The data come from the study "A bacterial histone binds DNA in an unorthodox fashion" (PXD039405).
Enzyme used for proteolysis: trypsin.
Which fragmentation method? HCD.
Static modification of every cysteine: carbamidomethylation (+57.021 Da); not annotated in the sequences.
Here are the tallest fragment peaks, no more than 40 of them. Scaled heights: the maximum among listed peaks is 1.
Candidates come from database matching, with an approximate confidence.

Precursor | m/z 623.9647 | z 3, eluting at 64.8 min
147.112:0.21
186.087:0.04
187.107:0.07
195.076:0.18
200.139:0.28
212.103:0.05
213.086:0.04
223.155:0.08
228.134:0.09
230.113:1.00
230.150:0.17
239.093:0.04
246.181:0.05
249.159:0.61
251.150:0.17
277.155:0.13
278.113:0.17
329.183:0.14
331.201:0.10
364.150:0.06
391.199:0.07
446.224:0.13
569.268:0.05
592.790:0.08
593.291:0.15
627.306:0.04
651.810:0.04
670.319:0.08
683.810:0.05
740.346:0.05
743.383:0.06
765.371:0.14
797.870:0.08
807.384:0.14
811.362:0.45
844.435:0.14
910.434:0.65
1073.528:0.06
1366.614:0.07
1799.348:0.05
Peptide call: IYNLDNTQTHNM(+15.99)YVK
ID confidence: secure, 99%
Modifications: oxidation on M12
Elemental formula: C81H124N22O27S
Calculated mass: 1868.8727 Da
Mass error: -0.2 ppm
Explained intensity: 28%
Backbone bonds with an ion: 8 of 14
From protein: UDP-N-acetylmuramoyl-tripeptide--D-alanyl-D-alanine ligase (murF, A0A1Z3N5B3)
Location: 223-237
Protein's organism: Bdellovibrio bacteriovorus
Residues whose order the peaks leave open: I1-Y2, D5-N6, T7-T9, N11-Y13
Ions assigned: 147.112 = y1, 246.181 = y2, 249.159 = a2, 277.155 = b2, 391.199 = b3, 569.268 = y9^2+, 651.810 = y11-CH4SO^2+, 670.319 = y5, 683.810 = y11^2+, 740.346 = y12^2+, 743.383 = y6-CH4SO, 807.384 = y6, 844.435 = y7-CH4SO, 1366.614 = y11